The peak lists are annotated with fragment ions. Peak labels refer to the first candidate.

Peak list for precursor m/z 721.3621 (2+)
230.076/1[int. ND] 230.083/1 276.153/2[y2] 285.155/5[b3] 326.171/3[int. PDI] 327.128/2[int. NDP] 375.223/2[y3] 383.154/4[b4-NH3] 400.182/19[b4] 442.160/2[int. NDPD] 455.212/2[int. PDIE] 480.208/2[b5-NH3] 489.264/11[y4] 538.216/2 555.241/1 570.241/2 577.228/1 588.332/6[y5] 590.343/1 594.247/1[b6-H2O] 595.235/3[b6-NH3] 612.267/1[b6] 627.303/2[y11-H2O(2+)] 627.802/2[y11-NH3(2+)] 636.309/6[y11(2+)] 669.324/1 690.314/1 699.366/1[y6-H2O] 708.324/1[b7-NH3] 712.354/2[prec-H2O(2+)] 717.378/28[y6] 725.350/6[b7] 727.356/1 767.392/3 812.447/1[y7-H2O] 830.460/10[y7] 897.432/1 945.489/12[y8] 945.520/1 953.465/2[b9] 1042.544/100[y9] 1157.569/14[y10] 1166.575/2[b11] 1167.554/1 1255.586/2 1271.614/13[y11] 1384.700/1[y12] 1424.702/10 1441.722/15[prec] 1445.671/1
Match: GINDPDIEVNVEK
Assignment confidence: confident, 99%
Modifications: none
Calculated mass: 1440.7096 Da
Error: +0.0 ppm
Share of listed intensity explained: 90%
From protein: Chemotaxis protein MotB (SAMN05444388_11065, A0A1M5SNU0)
Position in protein: 126-138
Peptide ends: one end was not made by the enzyme

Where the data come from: Sample: Flavobacterium johnsoniae. Recorded for this sample: medium: CYE medium. Cleaved with trypsin. Instrument for these spectra: timsTOF Pro.